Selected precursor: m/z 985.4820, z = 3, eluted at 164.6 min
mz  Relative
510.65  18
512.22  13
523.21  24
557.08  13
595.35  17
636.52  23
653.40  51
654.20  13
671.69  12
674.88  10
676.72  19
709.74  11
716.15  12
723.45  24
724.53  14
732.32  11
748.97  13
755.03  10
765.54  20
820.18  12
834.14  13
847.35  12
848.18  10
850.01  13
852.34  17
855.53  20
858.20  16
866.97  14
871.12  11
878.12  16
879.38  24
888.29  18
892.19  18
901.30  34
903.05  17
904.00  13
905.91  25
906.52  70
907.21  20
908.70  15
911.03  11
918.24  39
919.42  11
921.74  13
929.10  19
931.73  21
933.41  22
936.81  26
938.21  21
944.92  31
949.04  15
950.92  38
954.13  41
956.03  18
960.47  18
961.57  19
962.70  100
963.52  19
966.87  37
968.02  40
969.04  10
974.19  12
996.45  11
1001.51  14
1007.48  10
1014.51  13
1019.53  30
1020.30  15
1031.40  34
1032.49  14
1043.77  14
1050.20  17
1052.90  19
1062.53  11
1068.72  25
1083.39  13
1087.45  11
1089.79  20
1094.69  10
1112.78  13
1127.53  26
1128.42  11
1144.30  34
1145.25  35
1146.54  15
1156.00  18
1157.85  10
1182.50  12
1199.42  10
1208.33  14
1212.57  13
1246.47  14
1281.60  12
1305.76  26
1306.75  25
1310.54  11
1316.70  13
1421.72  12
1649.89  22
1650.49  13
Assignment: QNQDAFDVIITDSSDPMGPAESLFK[TMT6plex], firm, 99%
Theoretical neutral mass: 2953.4218 Da
Backbone bonds with an ion: 12 of 24
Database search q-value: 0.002
Protein's organism: Homo sapiens
Precursor neutral mass: 2953.424 Da
Annotation: [(523.21, "y2"), (557.08, "b5"), (636.52, "y3"), (653.40, "y10(2+)"), (723.45, "y4"), (852.34, "y5"), (855.53, "y14(2+)"), (901.30, "b8-NH3"), (905.91, "y15(2+)"), (918.24, "b8"), (919.42, "b8 isotope"), (962.70, "y16(2+)"), (968.02, "b18(2+)"), (1031.40, "b9"), (1032.49, "b9 isotope"), (1068.72, "y18(2+)"), (1127.53, "b10-NH3"), (1128.42, "b10-NH3 isotope"), (1144.30, "b10"), (1305.76, "y10"), (1306.75, "y10 isotope")]

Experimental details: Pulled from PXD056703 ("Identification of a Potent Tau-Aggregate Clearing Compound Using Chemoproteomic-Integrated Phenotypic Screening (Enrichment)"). Species: Homo sapiens. Experimental condition: strain: SH-SY5Y; material: cell lysate; extract: streptavidin enrichment of probe-labelled proteins. The digestion used trypsin. The spectra come from Orbitrap Fusion Lumos, and fragmentation was by CID. Expect fragment mass errors of up to 0.5 m/z.